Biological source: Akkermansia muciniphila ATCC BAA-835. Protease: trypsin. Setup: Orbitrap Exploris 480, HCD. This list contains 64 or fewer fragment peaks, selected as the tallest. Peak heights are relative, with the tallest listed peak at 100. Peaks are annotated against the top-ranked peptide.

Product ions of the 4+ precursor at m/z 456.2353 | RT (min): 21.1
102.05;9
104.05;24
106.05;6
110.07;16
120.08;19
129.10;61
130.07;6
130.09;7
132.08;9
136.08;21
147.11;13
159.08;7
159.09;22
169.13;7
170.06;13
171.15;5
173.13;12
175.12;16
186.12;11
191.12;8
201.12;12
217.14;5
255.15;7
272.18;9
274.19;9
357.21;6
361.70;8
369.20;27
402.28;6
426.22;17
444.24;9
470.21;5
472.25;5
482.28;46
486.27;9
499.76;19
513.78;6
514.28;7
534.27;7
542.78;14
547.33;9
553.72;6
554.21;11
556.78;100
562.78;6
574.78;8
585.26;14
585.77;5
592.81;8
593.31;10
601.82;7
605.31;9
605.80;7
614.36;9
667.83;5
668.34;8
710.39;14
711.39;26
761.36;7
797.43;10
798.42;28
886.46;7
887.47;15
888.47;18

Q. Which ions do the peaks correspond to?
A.
b9++: 556.78
y4+: 482.28
y3+: 369.20
Imm-M: 104.05
b2-NH3++: 120.08
b8++: 499.76
b7++: 426.22
Imm-H: 110.07
y1+: 175.12
Imm-E: 102.05
b10++: 605.31
b6++: 361.70
b4+: 472.25

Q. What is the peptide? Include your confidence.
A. RVSELHEFNPMLGHR - 0.99

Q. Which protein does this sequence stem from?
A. Pyruvate, phosphate dikinase (Amuc_1974, B2UNS1), residues 691 to 705.

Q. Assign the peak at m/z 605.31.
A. The ion b10++ gives the peak at m/z 605.31; it corresponds to the first 10 residues (RVSELHEFNP), charge 2+.

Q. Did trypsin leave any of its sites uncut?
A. 1 in total, after R1.

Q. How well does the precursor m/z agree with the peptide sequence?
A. Compared with the calculated m/z (456.2349), the error amounts to +0.9 ppm.